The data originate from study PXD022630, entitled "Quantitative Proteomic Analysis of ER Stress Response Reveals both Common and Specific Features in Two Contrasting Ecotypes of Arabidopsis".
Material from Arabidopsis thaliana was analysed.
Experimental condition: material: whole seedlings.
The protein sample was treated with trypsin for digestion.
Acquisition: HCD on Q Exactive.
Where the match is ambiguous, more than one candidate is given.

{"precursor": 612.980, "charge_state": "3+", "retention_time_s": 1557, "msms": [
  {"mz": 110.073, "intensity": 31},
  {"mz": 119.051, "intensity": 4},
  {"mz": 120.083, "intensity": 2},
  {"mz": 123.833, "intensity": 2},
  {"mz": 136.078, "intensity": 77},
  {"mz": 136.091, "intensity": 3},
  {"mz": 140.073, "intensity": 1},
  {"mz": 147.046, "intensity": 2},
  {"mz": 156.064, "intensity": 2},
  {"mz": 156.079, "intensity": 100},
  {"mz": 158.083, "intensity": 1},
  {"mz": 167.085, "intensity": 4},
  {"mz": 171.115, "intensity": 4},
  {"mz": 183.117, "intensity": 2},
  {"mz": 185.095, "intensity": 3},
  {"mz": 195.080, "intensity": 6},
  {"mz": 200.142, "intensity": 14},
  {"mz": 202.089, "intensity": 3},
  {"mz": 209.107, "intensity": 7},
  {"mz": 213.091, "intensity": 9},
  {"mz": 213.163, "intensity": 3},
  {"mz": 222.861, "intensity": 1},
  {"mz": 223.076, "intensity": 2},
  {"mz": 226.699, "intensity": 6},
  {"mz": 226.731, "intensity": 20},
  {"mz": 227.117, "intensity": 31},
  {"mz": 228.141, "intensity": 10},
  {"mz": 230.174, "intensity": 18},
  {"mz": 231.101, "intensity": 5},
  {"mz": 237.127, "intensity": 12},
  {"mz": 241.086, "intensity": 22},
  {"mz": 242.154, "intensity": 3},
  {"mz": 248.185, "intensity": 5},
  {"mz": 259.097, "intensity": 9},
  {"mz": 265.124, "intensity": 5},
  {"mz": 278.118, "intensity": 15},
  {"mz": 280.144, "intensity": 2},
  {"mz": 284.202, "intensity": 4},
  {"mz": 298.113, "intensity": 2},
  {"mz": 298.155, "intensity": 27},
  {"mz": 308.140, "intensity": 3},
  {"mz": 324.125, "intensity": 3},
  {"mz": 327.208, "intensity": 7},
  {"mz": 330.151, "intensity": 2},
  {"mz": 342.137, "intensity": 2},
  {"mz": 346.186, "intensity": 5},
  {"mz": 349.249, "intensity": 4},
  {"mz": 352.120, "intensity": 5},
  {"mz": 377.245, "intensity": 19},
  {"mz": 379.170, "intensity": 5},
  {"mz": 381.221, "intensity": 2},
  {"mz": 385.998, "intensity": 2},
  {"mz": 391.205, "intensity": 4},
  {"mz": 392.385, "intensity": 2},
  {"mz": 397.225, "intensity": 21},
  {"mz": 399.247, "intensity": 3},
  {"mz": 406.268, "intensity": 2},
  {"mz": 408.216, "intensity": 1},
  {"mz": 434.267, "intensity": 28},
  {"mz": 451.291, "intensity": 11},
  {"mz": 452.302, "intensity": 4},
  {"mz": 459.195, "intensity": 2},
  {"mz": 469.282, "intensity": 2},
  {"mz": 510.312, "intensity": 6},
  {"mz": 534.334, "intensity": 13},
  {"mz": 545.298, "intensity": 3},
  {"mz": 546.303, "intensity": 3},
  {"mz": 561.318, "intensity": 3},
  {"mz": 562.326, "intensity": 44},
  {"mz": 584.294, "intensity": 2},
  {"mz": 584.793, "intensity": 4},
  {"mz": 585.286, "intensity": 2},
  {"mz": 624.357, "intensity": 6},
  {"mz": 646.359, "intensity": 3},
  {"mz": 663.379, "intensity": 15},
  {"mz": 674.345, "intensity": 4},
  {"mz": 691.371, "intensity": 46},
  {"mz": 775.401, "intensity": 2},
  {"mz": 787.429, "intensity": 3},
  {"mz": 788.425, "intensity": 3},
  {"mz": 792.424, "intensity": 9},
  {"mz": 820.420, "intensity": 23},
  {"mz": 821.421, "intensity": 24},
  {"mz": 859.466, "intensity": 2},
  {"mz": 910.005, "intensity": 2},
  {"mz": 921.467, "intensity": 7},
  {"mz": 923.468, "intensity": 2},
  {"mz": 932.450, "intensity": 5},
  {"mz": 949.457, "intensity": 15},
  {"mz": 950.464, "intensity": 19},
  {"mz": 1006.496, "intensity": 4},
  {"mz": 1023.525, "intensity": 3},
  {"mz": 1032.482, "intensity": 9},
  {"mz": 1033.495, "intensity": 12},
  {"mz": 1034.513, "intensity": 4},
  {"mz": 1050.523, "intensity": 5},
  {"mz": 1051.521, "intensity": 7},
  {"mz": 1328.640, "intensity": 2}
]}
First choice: [TMT6plex]-FGQEEETYNIVAAH [confident]
Chemical formula: C79[13C]4H122N19[15N]O27 | Matched intensity: 79% | Bond coverage: 13 of 13 | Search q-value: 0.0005 | Protein match: Photosystem II protein D1 (psbA, P83755) | Observed mass: 1835.918 Da | Order taken from the database: none
Peaks accounted for: 110.073: H immonium; 120.083: F immonium; 136.078: Y immonium; 156.079: y(1); 171.115: internal VA; 200.142: internal NI-CO; 209.107: y(2)-H2O; 213.091: internal ET-H2O; 213.163: internal IV; 227.117: y(2); 228.141: internal NI; 230.174: intact tag; 231.101: internal ET; 237.127: internal TY-CO; 241.086: internal EE-H2O; 242.154: internal VAA; 259.097: internal EE; 265.124: internal TY; 278.118: internal YN; 280.144: y(3)-H2O; 284.202: internal IVA; 298.155: y(3); 327.208: internal NIV; 349.249: a(1); 377.245: b(1); 379.170: internal TYN; 391.205: internal YNI; 397.225: y(4); 406.268: a(2); 434.267: b(2); 510.312: y(5); 534.334: a(3); 545.298: b(3)-NH3; 562.326: b(3); 624.357: y(6); 663.379: a(4); 674.345: b(4)-NH3; 691.371: b(4); 787.429: y(7); 792.424: a(5); 820.420: b(5); 821.421: b(5) iso1; 921.467: a(6); 949.457: b(6); 1033.495: b(7)-NH3; 1034.513: b(7)-NH3 iso1